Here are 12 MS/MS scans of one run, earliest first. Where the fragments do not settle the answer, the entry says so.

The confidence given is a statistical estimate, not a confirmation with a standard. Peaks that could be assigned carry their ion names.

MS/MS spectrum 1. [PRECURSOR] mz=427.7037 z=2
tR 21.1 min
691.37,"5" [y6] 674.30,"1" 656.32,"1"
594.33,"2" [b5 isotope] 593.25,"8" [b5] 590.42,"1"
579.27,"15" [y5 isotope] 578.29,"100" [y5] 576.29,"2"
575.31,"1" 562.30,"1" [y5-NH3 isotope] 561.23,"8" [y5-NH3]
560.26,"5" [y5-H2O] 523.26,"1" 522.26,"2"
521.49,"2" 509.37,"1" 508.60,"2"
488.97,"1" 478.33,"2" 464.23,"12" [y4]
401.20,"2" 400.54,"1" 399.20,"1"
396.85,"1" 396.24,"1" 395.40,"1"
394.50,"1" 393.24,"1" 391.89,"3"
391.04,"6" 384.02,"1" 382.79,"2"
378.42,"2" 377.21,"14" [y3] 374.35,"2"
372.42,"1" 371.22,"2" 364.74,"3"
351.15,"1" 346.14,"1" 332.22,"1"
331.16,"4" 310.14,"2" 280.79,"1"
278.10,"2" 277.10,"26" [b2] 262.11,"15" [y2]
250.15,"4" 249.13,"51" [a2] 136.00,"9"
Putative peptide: YLNSDSR (99%)

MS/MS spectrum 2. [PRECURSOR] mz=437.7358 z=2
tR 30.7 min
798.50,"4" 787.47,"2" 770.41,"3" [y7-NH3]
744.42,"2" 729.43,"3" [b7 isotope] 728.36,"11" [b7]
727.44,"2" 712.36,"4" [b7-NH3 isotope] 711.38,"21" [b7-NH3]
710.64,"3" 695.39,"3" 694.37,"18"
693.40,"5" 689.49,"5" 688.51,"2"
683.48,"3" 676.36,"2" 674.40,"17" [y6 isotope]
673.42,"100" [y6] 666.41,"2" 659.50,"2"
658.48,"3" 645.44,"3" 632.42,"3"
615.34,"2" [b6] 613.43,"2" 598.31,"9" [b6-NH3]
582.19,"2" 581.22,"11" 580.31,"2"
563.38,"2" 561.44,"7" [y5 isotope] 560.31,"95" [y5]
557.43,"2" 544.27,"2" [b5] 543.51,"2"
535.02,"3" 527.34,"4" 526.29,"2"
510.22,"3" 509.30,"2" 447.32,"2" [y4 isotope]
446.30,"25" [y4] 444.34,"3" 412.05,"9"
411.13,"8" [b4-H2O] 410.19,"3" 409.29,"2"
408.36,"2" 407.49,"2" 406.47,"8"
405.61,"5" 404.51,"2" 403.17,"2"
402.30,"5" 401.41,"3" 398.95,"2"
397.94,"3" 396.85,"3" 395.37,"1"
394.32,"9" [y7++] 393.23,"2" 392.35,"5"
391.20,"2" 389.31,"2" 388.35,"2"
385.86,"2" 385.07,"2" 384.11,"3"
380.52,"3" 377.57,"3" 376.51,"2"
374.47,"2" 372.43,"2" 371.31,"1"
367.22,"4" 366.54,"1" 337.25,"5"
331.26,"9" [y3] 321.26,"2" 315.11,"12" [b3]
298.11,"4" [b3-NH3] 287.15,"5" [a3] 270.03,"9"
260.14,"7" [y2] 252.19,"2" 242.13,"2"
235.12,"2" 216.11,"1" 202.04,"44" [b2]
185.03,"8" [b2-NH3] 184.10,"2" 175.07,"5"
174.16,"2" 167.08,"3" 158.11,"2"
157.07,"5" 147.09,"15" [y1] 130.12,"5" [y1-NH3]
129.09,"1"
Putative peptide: SNINDAIK (99%)

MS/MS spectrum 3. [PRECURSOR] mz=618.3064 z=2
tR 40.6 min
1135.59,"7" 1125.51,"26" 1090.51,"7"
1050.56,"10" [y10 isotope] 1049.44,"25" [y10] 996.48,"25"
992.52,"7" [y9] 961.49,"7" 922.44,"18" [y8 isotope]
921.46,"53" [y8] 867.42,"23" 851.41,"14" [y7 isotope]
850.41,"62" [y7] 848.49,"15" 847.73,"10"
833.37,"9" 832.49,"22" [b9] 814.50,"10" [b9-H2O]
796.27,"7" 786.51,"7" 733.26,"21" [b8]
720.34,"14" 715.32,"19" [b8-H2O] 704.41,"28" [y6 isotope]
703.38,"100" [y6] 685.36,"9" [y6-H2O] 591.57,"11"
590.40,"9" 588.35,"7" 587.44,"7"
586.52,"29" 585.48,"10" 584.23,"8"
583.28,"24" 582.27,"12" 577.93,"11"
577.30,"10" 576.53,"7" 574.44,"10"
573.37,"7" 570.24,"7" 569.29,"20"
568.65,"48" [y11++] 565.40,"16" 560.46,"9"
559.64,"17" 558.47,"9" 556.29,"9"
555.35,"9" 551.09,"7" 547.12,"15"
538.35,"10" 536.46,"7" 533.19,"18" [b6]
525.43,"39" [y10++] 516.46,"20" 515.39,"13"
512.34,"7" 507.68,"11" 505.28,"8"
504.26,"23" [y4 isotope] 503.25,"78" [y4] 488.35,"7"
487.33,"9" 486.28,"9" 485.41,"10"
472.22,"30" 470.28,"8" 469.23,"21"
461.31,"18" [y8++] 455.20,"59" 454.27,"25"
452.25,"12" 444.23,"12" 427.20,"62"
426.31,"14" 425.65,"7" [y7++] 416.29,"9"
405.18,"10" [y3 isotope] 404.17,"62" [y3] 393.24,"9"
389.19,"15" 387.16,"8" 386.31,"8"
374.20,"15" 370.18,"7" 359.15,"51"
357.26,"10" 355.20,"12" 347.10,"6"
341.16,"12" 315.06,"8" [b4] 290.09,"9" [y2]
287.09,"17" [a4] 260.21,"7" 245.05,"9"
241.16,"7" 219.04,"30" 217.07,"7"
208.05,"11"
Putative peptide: VSGAAM[Oxidation]SLVNDR (99%)

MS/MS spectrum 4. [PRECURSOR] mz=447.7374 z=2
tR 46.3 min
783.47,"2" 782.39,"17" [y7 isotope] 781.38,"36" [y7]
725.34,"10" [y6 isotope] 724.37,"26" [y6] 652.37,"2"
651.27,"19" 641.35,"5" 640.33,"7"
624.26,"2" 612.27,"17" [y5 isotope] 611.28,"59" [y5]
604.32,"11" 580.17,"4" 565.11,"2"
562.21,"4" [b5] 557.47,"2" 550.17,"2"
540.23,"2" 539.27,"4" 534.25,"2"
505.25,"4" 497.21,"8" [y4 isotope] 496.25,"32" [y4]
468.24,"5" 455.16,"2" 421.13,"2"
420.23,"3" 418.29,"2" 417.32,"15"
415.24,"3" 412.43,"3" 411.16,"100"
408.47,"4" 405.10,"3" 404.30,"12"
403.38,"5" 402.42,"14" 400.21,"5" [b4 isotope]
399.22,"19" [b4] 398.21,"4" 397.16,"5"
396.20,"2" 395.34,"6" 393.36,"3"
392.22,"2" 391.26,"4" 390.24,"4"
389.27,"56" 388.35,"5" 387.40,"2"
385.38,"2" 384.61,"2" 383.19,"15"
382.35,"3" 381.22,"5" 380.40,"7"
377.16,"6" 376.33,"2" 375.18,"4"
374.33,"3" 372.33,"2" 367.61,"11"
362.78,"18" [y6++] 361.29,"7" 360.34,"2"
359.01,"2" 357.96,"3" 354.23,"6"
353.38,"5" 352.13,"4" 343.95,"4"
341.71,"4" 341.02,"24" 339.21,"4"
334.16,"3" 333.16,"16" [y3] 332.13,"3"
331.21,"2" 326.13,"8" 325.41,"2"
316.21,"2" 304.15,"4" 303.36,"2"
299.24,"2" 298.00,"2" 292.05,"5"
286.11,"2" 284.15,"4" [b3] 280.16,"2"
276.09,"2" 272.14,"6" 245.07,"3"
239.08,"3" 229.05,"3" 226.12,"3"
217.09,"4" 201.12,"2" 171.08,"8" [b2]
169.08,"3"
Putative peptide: IGIDYGTR (99%)

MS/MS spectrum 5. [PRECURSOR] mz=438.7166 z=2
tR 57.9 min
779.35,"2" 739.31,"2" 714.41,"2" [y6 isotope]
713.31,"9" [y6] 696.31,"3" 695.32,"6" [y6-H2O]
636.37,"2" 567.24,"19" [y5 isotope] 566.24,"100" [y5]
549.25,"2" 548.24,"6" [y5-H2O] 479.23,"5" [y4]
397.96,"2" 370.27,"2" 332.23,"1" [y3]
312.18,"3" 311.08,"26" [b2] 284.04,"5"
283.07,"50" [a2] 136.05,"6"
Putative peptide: YFSFNAK (99%)

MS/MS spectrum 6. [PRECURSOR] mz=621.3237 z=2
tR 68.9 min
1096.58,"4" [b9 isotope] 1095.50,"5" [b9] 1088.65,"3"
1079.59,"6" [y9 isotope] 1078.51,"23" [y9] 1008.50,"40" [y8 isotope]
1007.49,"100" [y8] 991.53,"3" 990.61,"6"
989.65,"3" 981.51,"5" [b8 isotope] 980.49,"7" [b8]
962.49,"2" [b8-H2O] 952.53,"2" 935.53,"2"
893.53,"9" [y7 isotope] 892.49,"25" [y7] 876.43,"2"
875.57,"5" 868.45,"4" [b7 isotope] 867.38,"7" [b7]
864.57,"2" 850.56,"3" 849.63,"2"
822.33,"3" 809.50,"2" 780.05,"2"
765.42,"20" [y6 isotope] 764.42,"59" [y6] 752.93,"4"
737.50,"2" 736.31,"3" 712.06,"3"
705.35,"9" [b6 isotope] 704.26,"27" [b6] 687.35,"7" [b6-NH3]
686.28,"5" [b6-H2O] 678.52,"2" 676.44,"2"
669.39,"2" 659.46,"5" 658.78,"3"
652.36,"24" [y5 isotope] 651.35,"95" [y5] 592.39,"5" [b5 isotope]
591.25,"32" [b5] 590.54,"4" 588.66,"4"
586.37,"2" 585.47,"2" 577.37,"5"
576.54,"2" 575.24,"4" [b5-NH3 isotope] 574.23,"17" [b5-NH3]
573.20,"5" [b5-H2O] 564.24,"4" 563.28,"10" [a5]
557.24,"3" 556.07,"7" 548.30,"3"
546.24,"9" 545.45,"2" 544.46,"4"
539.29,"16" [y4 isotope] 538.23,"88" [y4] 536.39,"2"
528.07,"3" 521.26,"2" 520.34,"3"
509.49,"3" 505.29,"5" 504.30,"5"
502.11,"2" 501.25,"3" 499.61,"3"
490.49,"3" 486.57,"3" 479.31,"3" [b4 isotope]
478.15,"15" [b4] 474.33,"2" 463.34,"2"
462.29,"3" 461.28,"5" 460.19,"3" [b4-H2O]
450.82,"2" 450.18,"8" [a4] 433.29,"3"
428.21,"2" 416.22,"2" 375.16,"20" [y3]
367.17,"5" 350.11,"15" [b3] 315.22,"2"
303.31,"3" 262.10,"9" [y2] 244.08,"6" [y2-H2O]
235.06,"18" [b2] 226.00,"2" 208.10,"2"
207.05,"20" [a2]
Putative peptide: YADQIIYLDK (99%)

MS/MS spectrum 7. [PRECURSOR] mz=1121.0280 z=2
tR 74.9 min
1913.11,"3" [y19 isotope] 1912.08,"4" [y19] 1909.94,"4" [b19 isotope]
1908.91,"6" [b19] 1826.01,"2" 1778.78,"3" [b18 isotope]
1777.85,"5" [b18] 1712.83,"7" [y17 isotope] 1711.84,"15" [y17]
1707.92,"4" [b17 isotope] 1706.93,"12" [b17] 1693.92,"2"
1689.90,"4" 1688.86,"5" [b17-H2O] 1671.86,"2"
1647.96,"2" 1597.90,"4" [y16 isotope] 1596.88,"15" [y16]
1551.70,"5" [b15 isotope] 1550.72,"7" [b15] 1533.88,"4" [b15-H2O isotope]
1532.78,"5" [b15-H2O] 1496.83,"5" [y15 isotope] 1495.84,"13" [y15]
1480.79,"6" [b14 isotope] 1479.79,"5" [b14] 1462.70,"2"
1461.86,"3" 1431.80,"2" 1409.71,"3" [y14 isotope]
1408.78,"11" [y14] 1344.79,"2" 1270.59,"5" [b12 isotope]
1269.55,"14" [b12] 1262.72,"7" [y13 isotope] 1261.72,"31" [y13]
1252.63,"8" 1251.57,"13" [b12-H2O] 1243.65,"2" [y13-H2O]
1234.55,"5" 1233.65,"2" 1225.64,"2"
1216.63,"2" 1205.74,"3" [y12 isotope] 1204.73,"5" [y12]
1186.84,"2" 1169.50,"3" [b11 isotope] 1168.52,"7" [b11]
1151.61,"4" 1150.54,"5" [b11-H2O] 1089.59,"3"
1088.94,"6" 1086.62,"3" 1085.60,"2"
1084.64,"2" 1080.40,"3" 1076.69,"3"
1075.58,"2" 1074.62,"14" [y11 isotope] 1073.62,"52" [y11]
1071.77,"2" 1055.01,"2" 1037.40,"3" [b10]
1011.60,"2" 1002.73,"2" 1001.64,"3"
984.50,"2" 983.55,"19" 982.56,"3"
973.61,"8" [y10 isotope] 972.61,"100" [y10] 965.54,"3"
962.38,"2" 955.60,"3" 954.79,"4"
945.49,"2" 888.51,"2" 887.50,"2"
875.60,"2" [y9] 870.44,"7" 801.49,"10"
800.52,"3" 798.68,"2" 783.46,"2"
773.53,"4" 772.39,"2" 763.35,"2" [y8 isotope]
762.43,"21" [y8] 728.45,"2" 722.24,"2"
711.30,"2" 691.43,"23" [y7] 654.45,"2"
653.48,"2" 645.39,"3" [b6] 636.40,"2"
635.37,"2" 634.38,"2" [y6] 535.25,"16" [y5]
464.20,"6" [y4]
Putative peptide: NSQSLDTSM[Oxidation]GMTPLAGVAMGTR (45%); alternatively NSQSIDTSM[Oxidation]GMTPLAGVAMGTR (45%)
I/L variants: identical fragment masses.

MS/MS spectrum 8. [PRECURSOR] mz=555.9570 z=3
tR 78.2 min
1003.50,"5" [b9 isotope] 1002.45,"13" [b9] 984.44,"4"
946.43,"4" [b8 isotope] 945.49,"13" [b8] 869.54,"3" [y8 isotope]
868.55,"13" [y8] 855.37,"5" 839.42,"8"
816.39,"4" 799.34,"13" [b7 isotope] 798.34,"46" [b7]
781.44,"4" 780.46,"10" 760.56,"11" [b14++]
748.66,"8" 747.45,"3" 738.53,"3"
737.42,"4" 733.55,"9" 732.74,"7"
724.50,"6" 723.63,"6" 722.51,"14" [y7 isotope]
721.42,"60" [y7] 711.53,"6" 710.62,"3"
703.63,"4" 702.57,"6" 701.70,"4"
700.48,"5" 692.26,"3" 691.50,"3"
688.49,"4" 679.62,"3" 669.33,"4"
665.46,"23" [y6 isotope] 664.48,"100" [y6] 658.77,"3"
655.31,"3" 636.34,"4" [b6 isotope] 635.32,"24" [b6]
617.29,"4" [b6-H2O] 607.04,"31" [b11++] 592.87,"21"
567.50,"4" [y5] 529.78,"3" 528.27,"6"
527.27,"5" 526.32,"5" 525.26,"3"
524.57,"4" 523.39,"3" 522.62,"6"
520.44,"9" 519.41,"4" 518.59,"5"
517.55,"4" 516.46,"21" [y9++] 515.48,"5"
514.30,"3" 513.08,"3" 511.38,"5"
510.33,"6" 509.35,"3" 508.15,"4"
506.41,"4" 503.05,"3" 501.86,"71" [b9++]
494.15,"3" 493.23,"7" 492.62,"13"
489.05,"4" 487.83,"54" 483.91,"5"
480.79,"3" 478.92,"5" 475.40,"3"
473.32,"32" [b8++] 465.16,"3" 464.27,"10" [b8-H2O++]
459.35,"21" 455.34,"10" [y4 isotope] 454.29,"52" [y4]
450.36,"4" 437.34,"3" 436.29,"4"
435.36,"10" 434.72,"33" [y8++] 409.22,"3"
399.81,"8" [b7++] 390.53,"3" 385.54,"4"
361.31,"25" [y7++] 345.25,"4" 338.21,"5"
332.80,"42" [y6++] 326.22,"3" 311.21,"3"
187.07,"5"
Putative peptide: EHPDGVYFGPLPPLK (99%)

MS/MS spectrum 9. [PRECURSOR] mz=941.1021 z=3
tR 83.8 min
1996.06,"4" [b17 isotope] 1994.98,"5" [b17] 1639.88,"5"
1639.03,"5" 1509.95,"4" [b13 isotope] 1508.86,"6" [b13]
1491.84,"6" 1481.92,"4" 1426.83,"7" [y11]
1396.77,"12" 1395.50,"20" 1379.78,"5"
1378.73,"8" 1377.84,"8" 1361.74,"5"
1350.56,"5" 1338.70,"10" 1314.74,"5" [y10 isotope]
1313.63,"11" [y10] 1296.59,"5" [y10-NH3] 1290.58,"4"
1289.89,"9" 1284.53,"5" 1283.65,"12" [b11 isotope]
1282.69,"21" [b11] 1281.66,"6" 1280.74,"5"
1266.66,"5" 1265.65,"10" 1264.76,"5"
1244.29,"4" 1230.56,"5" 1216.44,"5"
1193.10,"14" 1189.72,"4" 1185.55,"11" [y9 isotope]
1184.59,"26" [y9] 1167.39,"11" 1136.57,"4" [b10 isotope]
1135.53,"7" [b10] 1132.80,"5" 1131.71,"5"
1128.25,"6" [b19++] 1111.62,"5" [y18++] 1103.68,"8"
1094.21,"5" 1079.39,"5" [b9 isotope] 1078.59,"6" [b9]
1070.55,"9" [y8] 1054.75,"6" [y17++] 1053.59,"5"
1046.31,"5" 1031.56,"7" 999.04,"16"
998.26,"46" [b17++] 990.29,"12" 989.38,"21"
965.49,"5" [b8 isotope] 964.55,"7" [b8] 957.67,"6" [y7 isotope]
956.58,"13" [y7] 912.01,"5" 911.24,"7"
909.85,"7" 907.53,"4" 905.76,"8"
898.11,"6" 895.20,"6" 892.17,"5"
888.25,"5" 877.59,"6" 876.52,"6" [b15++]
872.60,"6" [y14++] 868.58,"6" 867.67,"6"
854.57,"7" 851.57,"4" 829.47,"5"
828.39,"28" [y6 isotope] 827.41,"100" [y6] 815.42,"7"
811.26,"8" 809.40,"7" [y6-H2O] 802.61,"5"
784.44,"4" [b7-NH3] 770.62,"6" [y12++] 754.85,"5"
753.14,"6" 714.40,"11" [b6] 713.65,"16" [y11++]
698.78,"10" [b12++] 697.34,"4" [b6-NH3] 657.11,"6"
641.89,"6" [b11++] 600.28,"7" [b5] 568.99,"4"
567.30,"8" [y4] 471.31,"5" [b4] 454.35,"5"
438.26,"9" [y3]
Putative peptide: ILEDENSYNGFILENNEPYEYQK (99%)

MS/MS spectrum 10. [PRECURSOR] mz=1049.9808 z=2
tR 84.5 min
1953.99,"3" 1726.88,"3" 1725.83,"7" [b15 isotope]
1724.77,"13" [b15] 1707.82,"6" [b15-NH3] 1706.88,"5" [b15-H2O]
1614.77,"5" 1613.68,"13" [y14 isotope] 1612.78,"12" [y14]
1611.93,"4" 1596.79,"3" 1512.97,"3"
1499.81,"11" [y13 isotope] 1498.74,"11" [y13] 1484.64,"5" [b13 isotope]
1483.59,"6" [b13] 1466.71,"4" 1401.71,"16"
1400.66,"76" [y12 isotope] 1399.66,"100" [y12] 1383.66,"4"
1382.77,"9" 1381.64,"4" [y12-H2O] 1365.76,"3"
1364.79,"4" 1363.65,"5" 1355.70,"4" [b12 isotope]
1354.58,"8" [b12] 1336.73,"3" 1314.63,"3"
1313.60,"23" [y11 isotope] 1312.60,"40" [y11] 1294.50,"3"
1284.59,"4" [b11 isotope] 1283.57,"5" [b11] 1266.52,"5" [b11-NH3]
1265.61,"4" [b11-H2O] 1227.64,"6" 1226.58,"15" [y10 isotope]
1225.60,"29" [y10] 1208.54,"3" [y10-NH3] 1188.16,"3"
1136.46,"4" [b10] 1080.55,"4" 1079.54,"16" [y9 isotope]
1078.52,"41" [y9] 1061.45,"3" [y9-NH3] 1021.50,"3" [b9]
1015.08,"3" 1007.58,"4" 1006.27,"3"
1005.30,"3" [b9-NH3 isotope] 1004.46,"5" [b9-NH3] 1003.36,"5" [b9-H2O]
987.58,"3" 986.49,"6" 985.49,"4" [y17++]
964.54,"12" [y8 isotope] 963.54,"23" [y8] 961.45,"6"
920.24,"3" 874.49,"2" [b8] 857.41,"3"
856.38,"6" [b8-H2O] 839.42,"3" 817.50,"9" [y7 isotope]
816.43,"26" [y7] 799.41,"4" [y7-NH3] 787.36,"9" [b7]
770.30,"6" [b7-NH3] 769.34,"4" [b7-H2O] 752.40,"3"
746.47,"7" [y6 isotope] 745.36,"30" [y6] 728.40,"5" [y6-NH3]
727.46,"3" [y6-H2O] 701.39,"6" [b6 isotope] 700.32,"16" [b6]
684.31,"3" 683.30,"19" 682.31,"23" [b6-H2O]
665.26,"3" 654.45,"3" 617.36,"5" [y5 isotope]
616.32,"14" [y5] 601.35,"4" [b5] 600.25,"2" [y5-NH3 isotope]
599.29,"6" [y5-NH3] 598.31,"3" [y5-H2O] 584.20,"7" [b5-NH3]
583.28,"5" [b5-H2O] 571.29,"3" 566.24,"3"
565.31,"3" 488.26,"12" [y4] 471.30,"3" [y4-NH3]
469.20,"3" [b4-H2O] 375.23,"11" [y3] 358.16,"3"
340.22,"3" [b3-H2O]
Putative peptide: EDLENVSSFDFAEQINNK (99%)

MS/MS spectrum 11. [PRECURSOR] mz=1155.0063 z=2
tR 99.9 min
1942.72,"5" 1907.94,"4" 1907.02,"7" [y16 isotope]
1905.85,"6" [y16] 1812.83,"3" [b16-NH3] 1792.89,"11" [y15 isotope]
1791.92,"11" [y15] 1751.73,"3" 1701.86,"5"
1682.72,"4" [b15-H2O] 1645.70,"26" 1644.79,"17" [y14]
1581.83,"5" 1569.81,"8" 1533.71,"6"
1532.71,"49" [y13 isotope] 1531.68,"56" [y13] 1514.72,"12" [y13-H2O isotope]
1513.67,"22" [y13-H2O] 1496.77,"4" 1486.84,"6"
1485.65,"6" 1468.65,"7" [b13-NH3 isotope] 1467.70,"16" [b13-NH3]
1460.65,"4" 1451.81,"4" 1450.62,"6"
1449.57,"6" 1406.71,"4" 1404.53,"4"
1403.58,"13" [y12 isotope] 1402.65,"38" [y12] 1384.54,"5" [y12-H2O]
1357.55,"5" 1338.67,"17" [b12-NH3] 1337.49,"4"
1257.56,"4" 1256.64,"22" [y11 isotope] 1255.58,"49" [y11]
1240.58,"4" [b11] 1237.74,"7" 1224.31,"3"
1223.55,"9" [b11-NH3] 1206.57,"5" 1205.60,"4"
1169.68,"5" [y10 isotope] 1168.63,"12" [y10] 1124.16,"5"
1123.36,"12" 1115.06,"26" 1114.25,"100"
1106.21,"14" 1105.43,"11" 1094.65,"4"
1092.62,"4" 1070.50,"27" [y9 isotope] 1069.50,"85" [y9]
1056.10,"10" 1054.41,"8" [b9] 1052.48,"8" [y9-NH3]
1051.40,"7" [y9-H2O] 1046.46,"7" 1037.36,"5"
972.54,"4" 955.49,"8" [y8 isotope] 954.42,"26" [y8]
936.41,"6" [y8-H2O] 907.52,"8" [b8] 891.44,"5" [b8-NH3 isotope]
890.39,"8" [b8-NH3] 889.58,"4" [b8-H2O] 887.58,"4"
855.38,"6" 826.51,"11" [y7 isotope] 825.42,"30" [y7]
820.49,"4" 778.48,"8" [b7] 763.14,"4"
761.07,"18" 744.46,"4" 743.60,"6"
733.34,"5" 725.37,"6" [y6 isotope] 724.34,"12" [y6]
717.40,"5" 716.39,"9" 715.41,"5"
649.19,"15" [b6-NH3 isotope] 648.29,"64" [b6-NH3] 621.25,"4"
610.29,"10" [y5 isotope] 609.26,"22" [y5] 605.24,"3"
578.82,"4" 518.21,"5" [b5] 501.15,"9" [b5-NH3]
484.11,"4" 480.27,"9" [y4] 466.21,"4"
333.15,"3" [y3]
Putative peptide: QAGFNFIEM[Oxidation]SVDETDEFASR (99%)

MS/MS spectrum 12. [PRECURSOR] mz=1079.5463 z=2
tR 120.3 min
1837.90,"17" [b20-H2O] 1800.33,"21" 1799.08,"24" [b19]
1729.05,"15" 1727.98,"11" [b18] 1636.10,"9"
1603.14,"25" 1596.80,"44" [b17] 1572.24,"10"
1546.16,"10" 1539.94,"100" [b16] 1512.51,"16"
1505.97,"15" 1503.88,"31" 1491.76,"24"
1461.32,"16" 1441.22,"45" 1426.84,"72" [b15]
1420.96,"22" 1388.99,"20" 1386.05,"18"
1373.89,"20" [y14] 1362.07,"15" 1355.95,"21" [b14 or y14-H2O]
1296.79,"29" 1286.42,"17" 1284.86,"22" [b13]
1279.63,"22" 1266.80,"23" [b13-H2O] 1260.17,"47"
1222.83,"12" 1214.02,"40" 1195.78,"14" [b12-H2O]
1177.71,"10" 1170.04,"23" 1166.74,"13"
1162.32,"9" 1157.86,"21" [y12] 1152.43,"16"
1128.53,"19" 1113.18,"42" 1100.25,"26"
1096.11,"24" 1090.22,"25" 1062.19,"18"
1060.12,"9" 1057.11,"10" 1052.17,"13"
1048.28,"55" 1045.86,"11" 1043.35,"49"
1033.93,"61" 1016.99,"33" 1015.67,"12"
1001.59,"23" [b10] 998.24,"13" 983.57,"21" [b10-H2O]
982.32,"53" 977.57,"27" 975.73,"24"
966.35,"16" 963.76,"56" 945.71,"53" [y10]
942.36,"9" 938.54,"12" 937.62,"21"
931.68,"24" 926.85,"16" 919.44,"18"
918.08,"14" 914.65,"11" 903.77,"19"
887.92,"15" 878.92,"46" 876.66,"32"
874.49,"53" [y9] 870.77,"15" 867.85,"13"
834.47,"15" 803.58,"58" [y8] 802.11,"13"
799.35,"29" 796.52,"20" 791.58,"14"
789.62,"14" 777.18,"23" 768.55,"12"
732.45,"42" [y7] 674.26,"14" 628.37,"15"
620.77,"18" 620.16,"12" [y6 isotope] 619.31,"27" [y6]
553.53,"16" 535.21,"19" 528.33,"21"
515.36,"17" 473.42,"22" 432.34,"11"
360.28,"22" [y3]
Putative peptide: DAPIETASSEVLAAALGMAGQR (99%)

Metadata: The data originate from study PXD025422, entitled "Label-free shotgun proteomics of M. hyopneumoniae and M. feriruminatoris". Species listed for the study: Mesomycoplasma hyopneumoniae 232 and Mycoplasma feriruminatoris. Sample details: strain: 232; material: cells; medium: Hayflick medium without glucose with 0.5% sodium pyruvate; time: 48 h growth. Digest: trypsin. The instrument in this experiment was LTQ Orbitrap Velos; ions were fragmented by CID. MS2 resolution: low (0.5 m/z tolerance).